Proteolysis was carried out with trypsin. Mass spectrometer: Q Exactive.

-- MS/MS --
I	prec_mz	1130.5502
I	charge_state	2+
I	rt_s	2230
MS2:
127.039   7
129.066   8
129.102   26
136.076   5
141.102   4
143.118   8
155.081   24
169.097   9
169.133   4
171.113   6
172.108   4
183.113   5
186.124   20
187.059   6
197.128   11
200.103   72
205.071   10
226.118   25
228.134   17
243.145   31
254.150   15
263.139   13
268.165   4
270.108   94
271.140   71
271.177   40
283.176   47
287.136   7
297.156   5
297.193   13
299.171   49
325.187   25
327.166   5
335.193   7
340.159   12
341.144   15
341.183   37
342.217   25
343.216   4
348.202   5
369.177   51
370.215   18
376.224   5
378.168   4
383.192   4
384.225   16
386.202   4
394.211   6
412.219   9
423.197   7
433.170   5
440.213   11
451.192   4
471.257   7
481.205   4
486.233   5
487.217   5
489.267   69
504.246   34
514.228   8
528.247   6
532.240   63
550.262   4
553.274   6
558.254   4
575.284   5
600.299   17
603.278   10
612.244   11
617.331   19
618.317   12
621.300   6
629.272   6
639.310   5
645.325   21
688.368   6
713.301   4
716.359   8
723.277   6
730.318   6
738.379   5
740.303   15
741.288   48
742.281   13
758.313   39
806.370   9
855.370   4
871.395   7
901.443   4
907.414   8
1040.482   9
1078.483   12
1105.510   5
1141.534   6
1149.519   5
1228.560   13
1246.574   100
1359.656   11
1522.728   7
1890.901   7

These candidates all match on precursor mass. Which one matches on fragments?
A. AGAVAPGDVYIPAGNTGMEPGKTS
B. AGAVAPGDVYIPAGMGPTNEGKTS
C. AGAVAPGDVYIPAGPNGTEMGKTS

A
Match counts for b and y ions: 16 for A, 14 for B and 14 for C.

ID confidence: secure, 99%
Peaks accounted for:
| m/z | ion |
|---|---|
| 335.193 | y3 +KTS |
| 489.267 | y5 +PG |
| 806.370 | y8 +GME |
| 907.414 | y9 +T |
| 1078.483 | y11 +GN |
| 1149.519 | y12 +A |
| 1246.574 | y13 +P |
| 1359.656 | y14 +I |
| 1522.728 | y15 +Y |
| 1890.901 | y19 |
| 129.066 | b2 +AG |
| 200.103 | b3 +A |
| 299.171 | b4 +V |
| 639.310 | b8 |
| 738.379 | b9 +V |
| 901.443 | b10 +Y |
| 471.257 | y5-H2O |
| 600.299 | y6-H2O |
| 1228.560 | y13-H2O |
| 621.300 | b8-H2O |
| 172.108 | a3 |
| 271.177 | a4 |
| 226.118 | int(APG) |
| 228.134 | int(GAV) |
| 268.165 | int(VAP) |
| 270.108 | int(PGD) |
| 283.176 | int(PGK) |
| 325.187 | int(VAPG) |
| 340.159 | int(PAGN) |
| 341.144 | int(APGD) |
| 369.177 | int(PGDV) |
| 376.224 | int(VYI) |
| 378.168 | int(DVY) |
| 384.225 | int(PGKT) |
| 412.219 | int(EPGK) |
| 532.240 | int(PGDVY) |
| 645.325 | int(PGDVYI) |
| 136.076 | imm. Y |